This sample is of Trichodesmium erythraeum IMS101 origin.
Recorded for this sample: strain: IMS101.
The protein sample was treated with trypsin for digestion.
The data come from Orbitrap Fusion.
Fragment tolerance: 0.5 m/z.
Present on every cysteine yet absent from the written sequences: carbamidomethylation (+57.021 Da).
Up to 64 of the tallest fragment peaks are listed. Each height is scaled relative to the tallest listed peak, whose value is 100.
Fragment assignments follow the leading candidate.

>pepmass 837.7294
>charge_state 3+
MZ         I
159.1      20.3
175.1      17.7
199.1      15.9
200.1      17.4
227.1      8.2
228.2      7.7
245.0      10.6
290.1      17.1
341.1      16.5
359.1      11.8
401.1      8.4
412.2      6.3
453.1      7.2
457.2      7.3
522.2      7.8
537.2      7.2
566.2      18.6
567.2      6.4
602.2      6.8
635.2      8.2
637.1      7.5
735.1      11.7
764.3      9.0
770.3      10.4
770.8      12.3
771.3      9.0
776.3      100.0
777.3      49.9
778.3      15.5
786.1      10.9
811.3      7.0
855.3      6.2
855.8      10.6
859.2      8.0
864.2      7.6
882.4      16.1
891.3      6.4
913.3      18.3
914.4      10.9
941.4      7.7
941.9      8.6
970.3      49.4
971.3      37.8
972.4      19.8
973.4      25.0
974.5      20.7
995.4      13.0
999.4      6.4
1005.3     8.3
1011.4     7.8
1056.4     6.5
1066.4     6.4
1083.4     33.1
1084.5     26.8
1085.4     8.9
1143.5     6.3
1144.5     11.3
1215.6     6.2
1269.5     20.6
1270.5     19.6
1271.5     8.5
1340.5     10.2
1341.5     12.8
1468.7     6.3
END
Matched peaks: 175.1 y1 +R, 290.1 y2 +D, 566.2 y4 +FE, 776.3 y6 +PI, 913.3 y7 +H, 457.2 y7^2, 970.3 y8 +G, 1083.4 y9 +L, 1269.5 y10 +W, 635.2 y10^2, 1340.5 y11 +A, 1468.7 y12 +Q, 735.1 y12^2, 770.8 y13^2 +A, 855.8 y15^2 +GL, 941.9 y17^2 +GD, 999.4 y18^2 +N[Deamidated], 1056.4 y19^2 +N, 401.1 b4, 859.2 b9, 522.2 b11^2 +LA, 973.4 b19^2, 1066.4 y9-NH3, 602.2 a6, 159.1 Imm-W, 567.2 y4 13C, 777.3 y6 13C, 914.4 y7 13C, 971.3 y8 13C, 1084.5 y9 13C, 1270.5 y10 13C
Possible sequences: {"VGPM[Oxidation]NN[Deamidated]GDGLAQAWLGHPIFEDR": "fairly high", "VGPM[Oxidation]N[Deamidated]NGDGLAQAWLGHPIFEDR": "very low"}
The site of the modification is ambiguous.
Calculated mass: 2510.1649 Da | Share of listed intensity explained: 63% | Backbone bonds with an ion: 16 of 22 | Source protein: Photosystem II CP47 reaction center protein (psbB, Q10VU0) | Order not shown by the fragments: V1-M4, G7-D8, P18-I19, F20-E21